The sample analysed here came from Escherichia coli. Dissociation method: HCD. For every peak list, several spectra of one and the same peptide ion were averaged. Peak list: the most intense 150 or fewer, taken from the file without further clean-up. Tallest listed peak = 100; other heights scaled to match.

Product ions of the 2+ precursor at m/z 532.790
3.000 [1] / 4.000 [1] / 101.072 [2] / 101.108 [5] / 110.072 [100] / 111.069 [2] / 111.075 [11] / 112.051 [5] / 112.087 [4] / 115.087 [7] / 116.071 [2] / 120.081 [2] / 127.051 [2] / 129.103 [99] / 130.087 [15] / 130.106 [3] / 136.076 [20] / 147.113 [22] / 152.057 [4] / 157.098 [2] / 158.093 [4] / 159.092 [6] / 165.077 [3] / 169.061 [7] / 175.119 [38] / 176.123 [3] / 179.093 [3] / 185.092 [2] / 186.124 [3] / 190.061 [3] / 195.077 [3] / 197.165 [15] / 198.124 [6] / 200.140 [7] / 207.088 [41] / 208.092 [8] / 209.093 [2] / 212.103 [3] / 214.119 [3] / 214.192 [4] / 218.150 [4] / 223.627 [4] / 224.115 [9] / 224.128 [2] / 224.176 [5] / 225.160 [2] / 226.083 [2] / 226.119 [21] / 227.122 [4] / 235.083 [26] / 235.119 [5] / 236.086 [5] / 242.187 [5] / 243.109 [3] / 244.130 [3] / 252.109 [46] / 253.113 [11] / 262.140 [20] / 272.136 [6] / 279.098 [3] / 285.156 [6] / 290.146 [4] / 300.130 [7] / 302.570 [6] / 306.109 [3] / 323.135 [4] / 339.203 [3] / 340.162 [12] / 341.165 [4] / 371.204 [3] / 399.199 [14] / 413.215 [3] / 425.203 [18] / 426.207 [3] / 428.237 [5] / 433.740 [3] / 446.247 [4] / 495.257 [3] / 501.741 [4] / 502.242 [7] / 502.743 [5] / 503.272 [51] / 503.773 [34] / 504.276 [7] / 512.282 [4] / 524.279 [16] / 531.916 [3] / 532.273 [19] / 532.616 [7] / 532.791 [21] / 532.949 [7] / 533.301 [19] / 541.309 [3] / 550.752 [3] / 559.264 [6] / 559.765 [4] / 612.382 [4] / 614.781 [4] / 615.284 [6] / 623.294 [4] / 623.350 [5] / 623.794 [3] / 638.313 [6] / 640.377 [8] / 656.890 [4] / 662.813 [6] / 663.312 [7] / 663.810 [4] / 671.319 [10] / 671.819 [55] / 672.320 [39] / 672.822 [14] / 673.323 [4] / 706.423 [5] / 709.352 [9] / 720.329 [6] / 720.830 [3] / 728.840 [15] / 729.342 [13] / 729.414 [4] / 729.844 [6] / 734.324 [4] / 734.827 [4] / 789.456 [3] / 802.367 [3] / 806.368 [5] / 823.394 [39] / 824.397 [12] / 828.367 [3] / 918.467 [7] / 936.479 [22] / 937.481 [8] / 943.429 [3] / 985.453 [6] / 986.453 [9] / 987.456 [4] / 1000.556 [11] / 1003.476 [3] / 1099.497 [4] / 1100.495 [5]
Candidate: KINANVYDK
Probability correct: 0.99
PTMs: none
Chemical formula: C47H77N13O15
Bonds covered: 8 of 8
Fragment ions:
147.11: y1
262.14: y2
425.20: y3
638.31: y5
709.35: y6
823.39: y7
936.48: y8
242.19: b2
541.31: b5
640.38: b6
918.47: b8
129.10: y1-H2O
130.09: y1-NH3
244.13: y2-H2O
806.37: y7-NH3
224.18: b2-H2O
225.16: b2-NH3
339.20: b3-NH3
623.35: b6-NH3
101.11: a1
214.19: a2
612.38: a6
532.79: p++
285.16: internal-ANV
300.13: internal-NAN
399.20: internal-NANV
413.22: internal-INAN
136.08: imm. Y
130.11: y1-H2O isotope
426.21: y3 isotope
533.30: p++ isotope
824.40: y7 isotope
937.48: y8 isotope